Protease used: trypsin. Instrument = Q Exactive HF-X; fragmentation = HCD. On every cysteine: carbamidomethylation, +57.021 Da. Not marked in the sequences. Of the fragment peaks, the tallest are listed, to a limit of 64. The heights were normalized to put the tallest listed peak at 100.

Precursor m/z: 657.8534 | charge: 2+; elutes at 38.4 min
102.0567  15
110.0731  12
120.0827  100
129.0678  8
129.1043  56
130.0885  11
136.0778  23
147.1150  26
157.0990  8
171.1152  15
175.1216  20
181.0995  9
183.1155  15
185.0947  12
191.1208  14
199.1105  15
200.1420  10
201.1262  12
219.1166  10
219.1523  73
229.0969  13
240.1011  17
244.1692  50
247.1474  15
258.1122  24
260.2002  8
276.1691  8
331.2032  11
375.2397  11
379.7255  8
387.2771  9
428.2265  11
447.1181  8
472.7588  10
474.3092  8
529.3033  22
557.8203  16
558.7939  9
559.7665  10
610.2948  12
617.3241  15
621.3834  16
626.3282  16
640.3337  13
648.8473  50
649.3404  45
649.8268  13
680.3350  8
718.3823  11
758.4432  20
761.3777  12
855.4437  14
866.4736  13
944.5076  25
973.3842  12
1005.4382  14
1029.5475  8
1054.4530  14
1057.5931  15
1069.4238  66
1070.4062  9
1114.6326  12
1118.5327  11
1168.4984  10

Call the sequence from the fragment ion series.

The precursor at m/z 657.8534, charge 2+, has a neutral mass of 1313.692 Da.

With water plus a proton (19.018) as the starting point, the y ladder from the C-terminus reads:
y1 175.1216: +156.1038 = R
y2 276.1691: +101.0475 = T
y3 375.2397: +99.0706 = V
y4 474.3092: +99.0695 = V
y5 621.3834: +147.0742 = F
y6 758.4432: +137.0598 = H
y ion 944.5076: +186.0644 = a gap that may be W, or A + D, or E + G (this step gives no order)
y ion 1057.5931: +113.0855 = L/I
Subtract the last y ion from the whole peptide (MH+): 257.11 = a gap that may be A + W, or E + Q (this step gives no order)

Here is the b series, read from the N-terminus and starting from a proton (1.007):
b2 258.1122: +257.1049 = a gap that may be A + W, or E + Q (this step gives no order)
b4 428.2265: +170.1143 = a gap that may be A + V, or G + L/I (this step gives no order)

Joining the ladders at b 428.2265 and y 944.5076: 57.03 = G
Joining the ladders at b 428.2265 and y 758.4432: 129.04 = E

Together the steps give [257.1049 Da]LGEHFVVTR, with each open stretch written as its mass. Any L could be I.

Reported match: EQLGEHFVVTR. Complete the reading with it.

Gap 257.1049 -> EQ (257.101)
Its calculated mass is 1313.673 Da, and the precursor gives 1313.692.

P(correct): 0.99
Peak labels:
175.12,y1
276.17,y2
375.24,y3
474.31,y4
621.38,y5
758.44,y6
379.73,y6++
944.51,y8
472.76,y8++
1057.59,y9
529.30,y9++
258.11,b2
428.23,b4
240.10,b2-H2O
102.06,a1
648.85,parent-H2O++
649.34,parent-NH3++
110.07,imm H
120.08,imm F